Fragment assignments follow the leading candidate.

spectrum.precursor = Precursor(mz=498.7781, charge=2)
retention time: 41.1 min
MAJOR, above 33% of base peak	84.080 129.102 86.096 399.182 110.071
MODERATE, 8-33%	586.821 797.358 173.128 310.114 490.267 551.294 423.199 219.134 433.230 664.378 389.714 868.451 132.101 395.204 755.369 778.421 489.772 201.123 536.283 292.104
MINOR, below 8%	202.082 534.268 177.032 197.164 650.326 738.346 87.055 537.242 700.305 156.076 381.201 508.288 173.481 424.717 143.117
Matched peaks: y1 +I at 132.101 | y2 +S at 219.134 | y7 at 755.369 | y8 +L at 868.451 | b5 at 551.294 | b6 +L at 664.378 | b7 +N at 778.421 | b7²⁺ at 389.714 | b8²⁺ +S at 433.230 | y2-H2O at 201.123 | y7-NH3 at 738.346 | b5-NH3 at 534.268 | b7-NH3²⁺ at 381.201 | b8-NH3²⁺ at 424.717 | precursor-H2O²⁺ at 489.772 | precursor-NH3²⁺ at 490.267 | NS internal at 202.082 | GDH internal at 310.114 | LGDH internal at 423.199 | Imm-K-NH3 at 84.080 | Imm-L/I at 86.096 | Imm-N at 87.055 | Imm-H at 110.071
Putative peptide: KLGDHLNSI
Conf.: 99%
Modifications: none; Monoisotopic mass: 995.5400 Da; Share of listed intensity explained: 62%; Backbone bonds with an ion: 6 of 8; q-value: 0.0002; Protein: Tyrosine-protein phosphatase non-receptor type 13 (PTPN13, Q12923); Order not shown by the fragments: G3-H5

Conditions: The origin of the sample is Homo sapiens. Conditions of this sample: run type: fraction series; strain: SK-N-MC expressing HLA-A*02:01; material: cells; health: Ewing sarcoma; treatment: interferon gamma; dose: 100 IU/mL; time: 24 h; extract: HLA class I peptides (bb7.2 immunoprecipitation); fraction: 6. No enzymatic digestion preceded the measurement of these peptides. Precursors were fragmented using HCD; instrument: Orbitrap Fusion.